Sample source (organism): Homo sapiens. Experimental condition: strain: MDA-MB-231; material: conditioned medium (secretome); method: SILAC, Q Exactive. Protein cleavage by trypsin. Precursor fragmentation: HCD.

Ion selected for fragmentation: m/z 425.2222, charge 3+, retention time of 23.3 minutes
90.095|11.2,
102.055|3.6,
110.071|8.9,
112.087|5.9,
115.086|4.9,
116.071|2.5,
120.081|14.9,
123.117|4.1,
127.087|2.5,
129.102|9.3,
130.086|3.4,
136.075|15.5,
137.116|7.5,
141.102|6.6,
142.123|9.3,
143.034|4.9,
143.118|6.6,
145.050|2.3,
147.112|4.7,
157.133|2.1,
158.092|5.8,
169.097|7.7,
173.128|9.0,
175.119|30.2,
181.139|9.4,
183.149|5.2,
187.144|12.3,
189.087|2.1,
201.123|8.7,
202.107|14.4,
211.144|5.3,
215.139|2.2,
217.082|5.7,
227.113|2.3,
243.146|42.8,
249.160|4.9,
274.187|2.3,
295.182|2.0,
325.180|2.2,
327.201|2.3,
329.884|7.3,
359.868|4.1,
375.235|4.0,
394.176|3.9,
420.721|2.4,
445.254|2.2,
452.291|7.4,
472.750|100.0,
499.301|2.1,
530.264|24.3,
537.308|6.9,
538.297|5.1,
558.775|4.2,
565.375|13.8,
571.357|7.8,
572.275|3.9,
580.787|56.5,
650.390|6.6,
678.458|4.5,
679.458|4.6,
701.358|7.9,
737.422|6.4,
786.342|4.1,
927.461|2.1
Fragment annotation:
* 112.087 = immonium R-NH3
* 136.075 = immonium Y
* 158.092 = y(1)-NH3
* 173.128 = int TV-CO
* 175.119 = y(1)
* 187.144 = a(2)
* 189.087 = int TD-CO
* 201.123 = int TV
* 215.139 = b(2)
* 217.082 = int TD
* 274.187 = y(2)
* 375.235 = y(3)
* 420.721 = y(6)-NH3++
* 472.750 = y(7)++
* 530.264 = y(8)++
* 538.297 = y(4)
* 572.275 = y(9)-NH3++
* 580.787 = y(9)++
* 701.358 = y(5)
* 927.461 = y(7)-NH3
Call: ITDSRYYTVR
Match confidence: 99%
Chemical formula: C56H88N16O18
Precursor error: -1.2 ppm
Explained intensity: 51%
From protein: Neogenin (NEO1, Q92859)
Organism: Homo sapiens